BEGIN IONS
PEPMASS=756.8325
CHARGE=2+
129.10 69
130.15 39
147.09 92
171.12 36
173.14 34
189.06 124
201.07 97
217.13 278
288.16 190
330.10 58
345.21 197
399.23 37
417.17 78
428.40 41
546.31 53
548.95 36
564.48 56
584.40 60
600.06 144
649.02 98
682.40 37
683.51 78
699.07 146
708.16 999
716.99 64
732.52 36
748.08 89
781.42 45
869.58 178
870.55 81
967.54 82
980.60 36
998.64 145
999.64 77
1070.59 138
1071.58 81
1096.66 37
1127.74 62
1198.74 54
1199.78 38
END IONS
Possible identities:
#1 SEAEEGEVRT(ph)PTK (0.90)
#2 DGAAKEIEDS(ph)ELR (0.05)
Modifications: phosphorylation on T10 | Molecular formula: C58H98N17O28P | Mass error: -0.0 ppm
Peak labels for the first candidate: 129.10: y1-H2O | 147.09: y1 | 189.06: a2 | 217.13: b2 | 288.16: b3 | 345.21: y3 | 399.23: b4-H2O | 417.17: b4 | 428.40: y4-H3PO4 | 546.31: b5 | 548.95: y9²⁺ | 564.48: y10-H3PO4²⁺ | 584.40: y5-H3PO4 | 600.06: y11-H3PO4²⁺ | 649.02: y11²⁺ | 682.40: y5 | 683.51: y6-H3PO4 | 708.16: p-H3PO4²⁺ | 748.08: p-H2O²⁺ | 781.42: y6 | 869.58: y8-H3PO4 | 870.55: y8-H3PO4 iso1 | 967.54: y8 | 998.64: y9-H3PO4 | 999.64: y9-H3PO4 iso1 | 1070.59: b10-H3PO4 | 1071.58: b10-H3PO4 iso1 | 1096.66: y9 | 1127.74: y10-H3PO4 | 1198.74: y11-H3PO4 | 1199.78: y11-H3PO4 iso1

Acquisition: The biological source of the sample is Homo sapiens. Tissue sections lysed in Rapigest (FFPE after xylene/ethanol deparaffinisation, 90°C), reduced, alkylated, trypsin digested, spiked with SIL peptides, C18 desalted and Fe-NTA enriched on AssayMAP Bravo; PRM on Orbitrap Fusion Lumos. Sample conditions: material: fresh frozen brain tissue; clinical group: normal brain. The mass spectrometer was Orbitrap Fusion Lumos. Fragment masses are of low resolution, good to about 0.5 m/z.